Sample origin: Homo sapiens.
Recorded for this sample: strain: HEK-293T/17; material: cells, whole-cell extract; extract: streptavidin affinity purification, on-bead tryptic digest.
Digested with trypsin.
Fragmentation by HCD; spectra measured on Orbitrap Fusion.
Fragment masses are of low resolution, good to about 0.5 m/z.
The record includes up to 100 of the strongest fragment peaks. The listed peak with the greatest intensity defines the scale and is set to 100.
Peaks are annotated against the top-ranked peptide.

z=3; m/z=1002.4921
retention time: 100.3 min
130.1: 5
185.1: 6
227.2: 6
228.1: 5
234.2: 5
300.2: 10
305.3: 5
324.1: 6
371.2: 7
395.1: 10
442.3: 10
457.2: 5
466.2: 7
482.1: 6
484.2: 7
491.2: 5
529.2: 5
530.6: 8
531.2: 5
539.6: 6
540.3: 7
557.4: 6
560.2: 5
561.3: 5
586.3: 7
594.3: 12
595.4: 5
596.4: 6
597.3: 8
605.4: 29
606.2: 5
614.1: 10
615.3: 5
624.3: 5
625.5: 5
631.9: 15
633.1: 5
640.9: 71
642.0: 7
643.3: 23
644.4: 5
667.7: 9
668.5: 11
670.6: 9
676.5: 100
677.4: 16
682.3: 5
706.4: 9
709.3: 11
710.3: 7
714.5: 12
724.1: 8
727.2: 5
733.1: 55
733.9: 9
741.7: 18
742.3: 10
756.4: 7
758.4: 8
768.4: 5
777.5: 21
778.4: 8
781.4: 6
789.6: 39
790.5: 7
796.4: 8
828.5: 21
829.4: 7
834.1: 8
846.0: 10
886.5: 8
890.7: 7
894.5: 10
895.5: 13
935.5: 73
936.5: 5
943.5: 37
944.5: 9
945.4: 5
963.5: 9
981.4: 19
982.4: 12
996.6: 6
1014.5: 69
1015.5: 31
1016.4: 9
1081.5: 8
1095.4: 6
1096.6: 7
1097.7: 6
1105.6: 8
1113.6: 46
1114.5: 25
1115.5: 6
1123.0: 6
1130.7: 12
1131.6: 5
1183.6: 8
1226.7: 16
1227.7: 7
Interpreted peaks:
  234.2 y2
  305.3 y3
  442.3 y4
  529.2 y5
  586.3 y6
  643.3 y7
  714.5 y8
  828.5 y9
  943.5 y10
  1014.5 y11
  1113.6 y12
  1226.7 y13
  614.1 y13^2
  670.6 y14^2
  727.2 y15^2
  1105.6 y23^2
  935.5 y29^3
  300.2 b3
  597.3 b6
  668.5 b7
  796.4 b8
  1183.6 b12
  640.9 b13^2
  706.4 b14^2
  777.5 b16^2
  834.1 b17^2
  185.1 b2-H2O
  894.5 b9-NH3
  733.1 b15-H2O^2
  644.4 y7 M+1
  829.4 y9 M+1
  944.5 y10 M+1
  1015.5 y11 M+1
  1114.5 y12 M+1
  1227.7 y13 M+1
Possible identities:
#1 TTPPEAAQN(deam)GQSPMAALILVADNAGGSHASK (favoured, 80%)
#2 TTPPEAAQNGQ(deam)SPMAALILVADNAGGSHASK (outside chance, 10%)
Protein match: Interferon regulatory factor 2-binding protein 2 (IRF2BP2, Q7Z5L9); Species: Homo sapiens